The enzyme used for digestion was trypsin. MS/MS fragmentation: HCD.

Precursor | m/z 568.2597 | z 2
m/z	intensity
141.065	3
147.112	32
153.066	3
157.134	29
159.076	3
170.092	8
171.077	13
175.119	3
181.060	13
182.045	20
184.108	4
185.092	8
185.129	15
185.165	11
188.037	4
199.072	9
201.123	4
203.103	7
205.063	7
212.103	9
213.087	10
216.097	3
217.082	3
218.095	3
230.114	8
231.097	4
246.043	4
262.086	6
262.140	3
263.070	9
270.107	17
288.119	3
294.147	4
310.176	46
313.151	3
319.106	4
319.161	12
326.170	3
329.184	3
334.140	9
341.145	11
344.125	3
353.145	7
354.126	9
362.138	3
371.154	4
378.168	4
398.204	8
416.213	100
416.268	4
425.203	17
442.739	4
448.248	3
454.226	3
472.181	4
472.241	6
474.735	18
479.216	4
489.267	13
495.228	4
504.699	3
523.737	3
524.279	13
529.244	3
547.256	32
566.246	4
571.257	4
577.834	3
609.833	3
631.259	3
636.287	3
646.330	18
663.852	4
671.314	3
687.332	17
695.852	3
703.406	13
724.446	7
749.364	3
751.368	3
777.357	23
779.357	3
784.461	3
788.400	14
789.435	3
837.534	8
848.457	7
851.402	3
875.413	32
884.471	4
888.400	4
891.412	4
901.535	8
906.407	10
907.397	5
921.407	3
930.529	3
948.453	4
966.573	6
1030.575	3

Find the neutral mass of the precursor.
The neutral mass is 1134.505 Da, from (m/z − 1.00728) × 2.

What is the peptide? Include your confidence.
- AGTEMVMPGDK 0.99

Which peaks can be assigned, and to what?
147.112	y1
212.103	b3-18
230.114	b3
262.140	y2
270.107	int. PGD
288.119	int. GTE
319.161	y3
341.145	b4-18
344.125	int. TEM-18
362.138	int. TEM
398.204	y4-18
416.213	y4
472.181	b5-18
495.228	y9-18^2
523.737	y10-18^2
529.244	y5-18
547.256	y5
571.257	b6-18
777.357	y7
888.400	y8-18
906.407	y8

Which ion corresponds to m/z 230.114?
You are looking at b3 at m/z 230.114, which corresponds to the first 3 residues (AGT), charge 1+.

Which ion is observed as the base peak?
The m/z 416.213 peak is y4, meaning the last 4 residues (PGDK), charge 1+.